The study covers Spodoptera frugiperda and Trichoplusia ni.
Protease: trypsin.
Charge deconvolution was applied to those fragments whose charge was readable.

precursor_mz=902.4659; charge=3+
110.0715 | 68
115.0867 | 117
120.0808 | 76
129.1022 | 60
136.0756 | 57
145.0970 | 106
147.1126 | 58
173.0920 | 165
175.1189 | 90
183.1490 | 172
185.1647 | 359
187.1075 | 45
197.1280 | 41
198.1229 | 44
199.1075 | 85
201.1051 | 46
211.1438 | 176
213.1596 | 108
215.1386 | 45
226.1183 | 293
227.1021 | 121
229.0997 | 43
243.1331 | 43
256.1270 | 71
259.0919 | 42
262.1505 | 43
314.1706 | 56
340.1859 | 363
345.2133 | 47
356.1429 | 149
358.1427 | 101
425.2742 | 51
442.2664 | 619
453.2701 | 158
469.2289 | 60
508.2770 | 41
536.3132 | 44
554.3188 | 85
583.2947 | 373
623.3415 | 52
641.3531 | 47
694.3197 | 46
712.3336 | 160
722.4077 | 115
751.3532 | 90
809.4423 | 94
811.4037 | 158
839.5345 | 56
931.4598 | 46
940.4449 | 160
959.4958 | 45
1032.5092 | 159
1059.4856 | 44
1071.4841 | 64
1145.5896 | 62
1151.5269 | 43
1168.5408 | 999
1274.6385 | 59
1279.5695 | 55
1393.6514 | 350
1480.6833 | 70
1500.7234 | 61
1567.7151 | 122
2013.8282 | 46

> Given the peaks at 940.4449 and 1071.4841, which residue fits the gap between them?
Difference 131.0392, in line with methionine (M) (residue mass 131.0405).

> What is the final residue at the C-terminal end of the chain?
Residue: arginine (R).

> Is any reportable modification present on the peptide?
Modifications to report: none.

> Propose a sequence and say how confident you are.
VIPLEITSVSVSSPQPMEVEPSHSR [almost certain]

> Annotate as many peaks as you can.
mz,ion
175.1189,y1
262.1505,y2
583.2947,y5
712.3336,y6
811.4037,y7
940.4449,y8
1071.4841,y9
1168.5408,y10
1393.6514,y12
1480.6833,y13
1567.7151,y14
213.1596,b2
694.3197,y6-H2O
1279.5695,y11-NH3
185.1647,a2
183.1490,internal IP-CO
187.1075,internal SV
197.1280,internal IT-H2O
198.1229,internal PQ-CO
199.1075,internal EP-CO
201.1051,internal PM-CO
211.1438,internal IP
215.1386,internal IT
226.1183,internal PQ
227.1021,internal EP
229.0997,internal PM
243.1331,internal LE
340.1859,internal PLE
358.1427,internal PME
453.2701,internal IPLE
554.3188,internal PLEIT
641.3531,internal PLEITS
110.0715,imm. H